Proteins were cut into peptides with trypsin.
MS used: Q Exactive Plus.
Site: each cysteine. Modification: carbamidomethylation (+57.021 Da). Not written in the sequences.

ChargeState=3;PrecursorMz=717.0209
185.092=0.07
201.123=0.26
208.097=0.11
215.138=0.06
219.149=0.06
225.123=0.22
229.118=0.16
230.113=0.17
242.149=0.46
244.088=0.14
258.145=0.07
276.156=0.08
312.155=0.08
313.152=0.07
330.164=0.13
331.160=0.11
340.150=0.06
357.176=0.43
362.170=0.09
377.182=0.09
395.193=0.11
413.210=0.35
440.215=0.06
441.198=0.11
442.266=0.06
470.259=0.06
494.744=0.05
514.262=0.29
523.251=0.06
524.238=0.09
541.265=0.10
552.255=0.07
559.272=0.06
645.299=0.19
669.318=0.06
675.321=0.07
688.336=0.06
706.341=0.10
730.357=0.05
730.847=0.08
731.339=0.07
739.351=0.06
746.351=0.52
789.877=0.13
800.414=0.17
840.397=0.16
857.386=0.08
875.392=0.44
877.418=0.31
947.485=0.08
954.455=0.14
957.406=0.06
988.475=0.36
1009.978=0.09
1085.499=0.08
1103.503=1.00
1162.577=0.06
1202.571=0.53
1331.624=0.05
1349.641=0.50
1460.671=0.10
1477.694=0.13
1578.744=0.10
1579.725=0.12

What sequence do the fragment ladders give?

Taking the precursor at m/z 717.0209 with its charge of 3+, we get a neutral mass of 2148.041 Da.

y series, read from the C-terminus, beginning at water plus a proton (19.018):
y2 276.156: +257.138 = a gap consistent with E + K, or R + T
y3 413.210: +137.054 = H
y4 514.262: +101.052 = T
y5 645.299: +131.037 = M
y6 746.351: +101.052 = T
y7 875.392: +129.041 = E
y8 988.475: +113.083 = L/I
y9 1103.503: +115.028 = D
y10 1202.571: +99.068 = V
y11 1349.641: +147.070 = F
y12 1477.694: +128.053 = Q
y13 1578.744: +101.050 = T
Gap between the last y ion and the whole peptide (MH+): 570.30 = residues left unassigned

b series read N-terminus first; origin at a proton (1.007):
b2 242.149: +241.142 = a gap consistent with L/I + Q
b3 357.176: +115.027 = D
b4 470.259: +113.083 = L/I
b? 800.414: +330.155 = residues left unassigned
b? 947.485: +147.071 = F

Joining the ladders at b 470.259 and y 1578.744: 101.05 = T

Together the steps give [gap 241.142]DLTTQFVDLETMTH[gap 257.138], with each open stretch written as its mass. Each L may be isoleucine.

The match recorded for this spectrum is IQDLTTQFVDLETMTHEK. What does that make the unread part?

- IQ: calculated 241.143, observed 241.142
- EK: calculated 257.138, observed 257.138
The whole peptide comes to 2148.041 Da, against 2148.041 measured.

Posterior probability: 0.99
Peak assignments: 1103.503 -> y9+ | 1202.571 -> y10+ | 746.351 -> y6+ | 1349.641 -> y11+ | 242.149 -> b2+ | 875.392 -> y7+ | 357.176 -> b3+ | 988.475 -> y8+ | 413.210 -> y3+ | 514.262 -> y4+ | 201.123 -> internal DL-CO | 225.123 -> b2-NH3+ | 645.299 -> y5+ | 230.113 -> internal TQ | 800.414 -> b7+ | 840.397 -> y14++ | 229.118 -> internal DL | 954.455 -> y16++ | 1477.694 -> y12+ | 789.877 -> y13++ | 330.164 -> internal DLT | 331.160 -> internal TTQ | 1460.671 -> y12-NH3+ | 1578.744 -> y13+ | 377.182 -> internal TQF | 362.170 -> internal FVD | 1009.978 -> y17-NH3++ | 1085.499 -> y9-H2O+ | 312.155 -> internal DLT-H2O | 947.485 -> b8+ | 730.847 -> y12-NH3++ | 276.156 -> y2+ | 857.386 -> y7-H2O+ | 675.321 -> y11++ | 313.152 -> internal TTQ-H2O | 258.145 -> y2-H2O+ | 552.255 -> y9++ | 470.259 -> b4+ | 442.266 -> a4+ | 340.150 -> b3-NH3+ | 739.351 -> y12++ | 215.138 -> internal LT | 1331.624 -> y11-H2O+ | 494.744 -> y8++